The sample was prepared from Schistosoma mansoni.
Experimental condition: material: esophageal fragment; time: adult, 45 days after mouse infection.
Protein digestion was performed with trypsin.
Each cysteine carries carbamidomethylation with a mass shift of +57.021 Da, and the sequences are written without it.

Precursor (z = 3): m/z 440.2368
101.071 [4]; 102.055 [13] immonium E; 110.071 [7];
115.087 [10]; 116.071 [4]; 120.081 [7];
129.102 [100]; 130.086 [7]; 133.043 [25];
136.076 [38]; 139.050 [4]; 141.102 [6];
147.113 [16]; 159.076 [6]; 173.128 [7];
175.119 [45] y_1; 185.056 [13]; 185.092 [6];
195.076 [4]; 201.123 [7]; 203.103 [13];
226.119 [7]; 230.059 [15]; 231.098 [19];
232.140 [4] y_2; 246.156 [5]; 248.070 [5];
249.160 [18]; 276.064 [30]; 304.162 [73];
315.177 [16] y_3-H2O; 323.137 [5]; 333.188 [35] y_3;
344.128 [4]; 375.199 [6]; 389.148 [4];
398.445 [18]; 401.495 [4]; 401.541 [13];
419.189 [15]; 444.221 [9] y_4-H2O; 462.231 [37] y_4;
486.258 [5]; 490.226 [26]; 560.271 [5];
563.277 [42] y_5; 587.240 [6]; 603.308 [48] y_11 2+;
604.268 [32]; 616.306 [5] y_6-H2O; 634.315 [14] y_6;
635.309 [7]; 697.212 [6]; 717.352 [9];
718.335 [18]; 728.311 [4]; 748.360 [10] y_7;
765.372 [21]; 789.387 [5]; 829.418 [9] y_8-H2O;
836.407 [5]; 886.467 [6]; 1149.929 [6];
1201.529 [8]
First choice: LKTEVNATETGR, 99%
Modifications: none
Chemical formula: C54H95N17O21
Theoretical neutral mass: 1317.6888 Da
Precursor mass error: -0.2 ppm
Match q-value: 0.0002
Protein match: Protein CASP (A0A3Q0KFQ7)
Location: 225-236
Order taken from the database: K2-V5
Probably mixed in: CDLADER [z=2] - 276.064 -> b_2, 304.162 -> y_2, 389.148 -> b_3, 419.189 -> y_3, 490.226 -> y_4, 718.335 -> y_6